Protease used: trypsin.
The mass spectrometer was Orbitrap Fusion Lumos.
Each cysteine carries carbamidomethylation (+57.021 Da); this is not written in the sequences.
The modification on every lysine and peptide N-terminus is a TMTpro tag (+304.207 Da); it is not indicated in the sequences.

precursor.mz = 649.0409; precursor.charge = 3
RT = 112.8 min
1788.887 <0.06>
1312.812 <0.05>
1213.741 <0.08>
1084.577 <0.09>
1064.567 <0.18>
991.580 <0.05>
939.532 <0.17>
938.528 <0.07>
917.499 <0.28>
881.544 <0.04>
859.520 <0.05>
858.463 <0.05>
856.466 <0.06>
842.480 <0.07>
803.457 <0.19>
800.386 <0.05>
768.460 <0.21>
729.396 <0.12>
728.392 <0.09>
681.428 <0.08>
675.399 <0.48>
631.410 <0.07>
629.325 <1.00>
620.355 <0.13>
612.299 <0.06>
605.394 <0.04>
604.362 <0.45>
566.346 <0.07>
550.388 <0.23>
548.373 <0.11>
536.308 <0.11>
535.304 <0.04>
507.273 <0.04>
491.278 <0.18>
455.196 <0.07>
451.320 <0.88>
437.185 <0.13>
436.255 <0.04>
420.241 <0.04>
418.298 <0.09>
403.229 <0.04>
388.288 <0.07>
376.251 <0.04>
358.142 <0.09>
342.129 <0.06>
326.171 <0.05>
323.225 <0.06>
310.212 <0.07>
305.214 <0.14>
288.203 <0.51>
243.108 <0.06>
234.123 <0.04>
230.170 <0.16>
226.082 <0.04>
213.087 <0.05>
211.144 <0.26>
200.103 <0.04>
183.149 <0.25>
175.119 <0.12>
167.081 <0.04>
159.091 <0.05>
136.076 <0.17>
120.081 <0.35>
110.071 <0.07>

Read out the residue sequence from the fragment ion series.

The 3+ precursor at m/z 649.0409 corresponds to a neutral mass of 1944.101 Da.

Series: y; read from: C-terminus; start: water plus a proton (19.018):
y1 451.320: +432.302 = K(+304.21)
y2 550.388: +99.068 = V
y3 681.428: +131.040 = M
y4 768.460: +87.032 = S
y5 881.544: +113.084 = L/I
Last y ion to MH+: 1063.56 = a gap that this step does not resolve

b series, reading in from the N-terminus, initial value a proton (1.007):
b? 491.278: +490.271 = a mass that would fit W, or A + D, or E + G, after taking off the terminal +304.21
b? 604.362: +113.084 = L/I
b? 675.399: +71.037 = A
b? 803.457: +128.058 = Q
b? 917.499: +114.042 = N
b? 1064.567: +147.068 = F

That gives [490.271 Da]LAQNFLSMVK; these steps do not settle the rest. L is written for L/I.

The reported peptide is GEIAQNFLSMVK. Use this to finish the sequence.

490.271 Da is (tmtpro)-GE, whose residues add up to 490.271.
Total: 1944.100 Da calculated, 1944.101 Da from the precursor.

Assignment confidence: very high, 99%
Explained peaks: immonium F at 120.081; intact tag at 305.214; y_1 at 451.320; b_2 at 491.278; y_2 at 550.388; b_3 at 604.362; b_4 at 675.399; y_3 at 681.428; y_4 at 768.460; b_5 at 803.457; y_5 at 881.544; b_6 at 917.499; b_7 at 1064.567